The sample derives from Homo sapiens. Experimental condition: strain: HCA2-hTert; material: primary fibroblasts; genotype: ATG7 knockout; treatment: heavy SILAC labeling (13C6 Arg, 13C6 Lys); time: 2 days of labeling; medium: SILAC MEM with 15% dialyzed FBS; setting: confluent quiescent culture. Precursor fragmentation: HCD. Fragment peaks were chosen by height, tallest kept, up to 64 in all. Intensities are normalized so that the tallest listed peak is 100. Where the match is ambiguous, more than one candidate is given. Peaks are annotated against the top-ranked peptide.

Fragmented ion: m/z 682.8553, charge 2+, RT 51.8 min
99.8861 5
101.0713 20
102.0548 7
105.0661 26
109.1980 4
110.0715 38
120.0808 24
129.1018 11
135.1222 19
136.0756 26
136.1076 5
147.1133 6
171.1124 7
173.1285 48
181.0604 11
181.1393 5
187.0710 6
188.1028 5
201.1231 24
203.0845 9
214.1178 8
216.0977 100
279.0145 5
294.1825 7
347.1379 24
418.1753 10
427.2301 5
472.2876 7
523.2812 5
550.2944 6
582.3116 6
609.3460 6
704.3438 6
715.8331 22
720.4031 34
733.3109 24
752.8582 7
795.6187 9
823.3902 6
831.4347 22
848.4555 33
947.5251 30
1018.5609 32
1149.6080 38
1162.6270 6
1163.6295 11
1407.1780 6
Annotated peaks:
147.1133: y(1)
294.1825: y(2)
550.2944: y(4)
720.4031: y(6)
848.4555: y(7)
947.5251: y(8)
1018.5609: y(9)
1149.6080: y(10)
216.0977: b(2)
347.1379: b(3)
418.1753: b(4)
129.1018: y(1)-H2O
831.4347: y(7)-NH3
188.1028: a(2)
171.1124: internal-AV
203.0845: internal-MA
427.2301: internal-QGLQ
101.0713: Q immonium
120.0808: F immonium
Best candidate: SQMAVQGLQQFK
Match probability: 0.99
Other possibilities: none
Formula: C59H97N17O18S; Precursor mass error: +3.1 ppm; Share of listed intensity explained: 54%; Bond coverage: 8 of 11; Protein: Translocation protein SEC63 homolog (SEC63, Q9UGP8); Residues: 370-381; Taxon: Homo sapiens